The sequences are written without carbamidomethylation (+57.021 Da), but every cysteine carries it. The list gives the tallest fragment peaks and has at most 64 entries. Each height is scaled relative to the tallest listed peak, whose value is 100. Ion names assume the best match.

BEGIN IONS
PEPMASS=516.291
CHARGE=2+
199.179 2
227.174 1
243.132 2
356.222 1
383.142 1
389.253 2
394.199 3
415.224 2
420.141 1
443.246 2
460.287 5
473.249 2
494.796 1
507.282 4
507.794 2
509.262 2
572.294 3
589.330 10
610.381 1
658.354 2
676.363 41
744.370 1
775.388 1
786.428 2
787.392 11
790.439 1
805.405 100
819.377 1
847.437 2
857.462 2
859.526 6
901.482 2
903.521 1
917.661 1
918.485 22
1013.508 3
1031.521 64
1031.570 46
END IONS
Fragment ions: a2 at 199.179, b2 at 227.174, internal-LE at 243.132, b3 at 356.222, y6-H2O 2+ at 394.199, b4 at 443.246, y3 at 460.287, p-H2O 2+ at 507.282, b5 at 572.294, y4 at 589.330, y5-H2O at 658.354, y5 at 676.363, b6 at 786.428, y6-H2O at 787.392, y6 at 805.405, b7 at 857.462, y7 at 918.485, p at 1031.570
Peptide: LLESEK[+86.0368]AR - 0.85; alternatively something else - 0.15
Mods: hydroxyisobutyrylation on K6
Monoisotopic mass: 1030.5659 Da
Bond coverage: 7 of 7
Organism: Mus musculus
Precursor neutral mass: 1030.567 Da
Order taken from the database: none

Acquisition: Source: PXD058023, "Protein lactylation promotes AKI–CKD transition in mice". The sample was obtained from Mus musculus. Sample details: material: kidney. Enzyme: trypsin. The instrument used was timsTOF Pro. These are deconvoluted peaks, so an ion of higher charge, the precursor included, can appear at its 1+ m/z.